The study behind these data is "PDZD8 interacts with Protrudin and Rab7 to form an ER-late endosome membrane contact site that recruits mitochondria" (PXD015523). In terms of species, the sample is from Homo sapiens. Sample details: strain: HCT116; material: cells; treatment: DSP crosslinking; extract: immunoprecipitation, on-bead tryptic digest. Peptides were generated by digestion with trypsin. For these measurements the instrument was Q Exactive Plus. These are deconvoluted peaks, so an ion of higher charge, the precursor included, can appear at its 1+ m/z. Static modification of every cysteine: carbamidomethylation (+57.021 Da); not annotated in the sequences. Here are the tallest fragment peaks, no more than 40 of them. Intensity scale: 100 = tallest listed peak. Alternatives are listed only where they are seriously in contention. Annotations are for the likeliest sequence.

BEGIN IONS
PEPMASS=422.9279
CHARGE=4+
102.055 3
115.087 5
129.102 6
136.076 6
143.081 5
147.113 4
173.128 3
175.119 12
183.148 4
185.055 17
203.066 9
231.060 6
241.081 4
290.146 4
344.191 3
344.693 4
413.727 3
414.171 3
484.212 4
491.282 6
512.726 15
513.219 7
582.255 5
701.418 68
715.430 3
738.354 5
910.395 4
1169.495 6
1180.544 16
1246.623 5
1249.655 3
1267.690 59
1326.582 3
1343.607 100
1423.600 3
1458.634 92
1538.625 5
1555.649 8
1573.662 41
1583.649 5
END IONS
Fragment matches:
y1 +R: 175.12
y2 +D: 290.15
y4 +YE: 582.26
y5 +R: 738.35
y7 +GD: 910.40
y8++ +G: 484.21
y9++ +G: 512.73
y10 +R: 1180.54
y11 +Y: 1343.61
y12 +D: 1458.63
y13 +D: 1573.66
b2 +DD: 231.06
y11-NH3: 1326.58
y13-H2O: 1555.65
a2: 203.07
imm(E): 102.06
imm(Y): 136.08
Proposed sequence: DDDYRGGGDRYEDR
Confidence: confident, 99%
Competing matches: n/a
Elemental formula: C67H97N23O29
Monoisotopic mass: 1687.6823 Da
Error: +0.1 ppm
Matched intensity: 59%
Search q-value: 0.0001
From protein: Eukaryotic translation initiation factor 4B (EIF4B, P23588)
Neutral mass: 1687.682 Da
Order not shown by the fragments: G8-D9, Y11-E12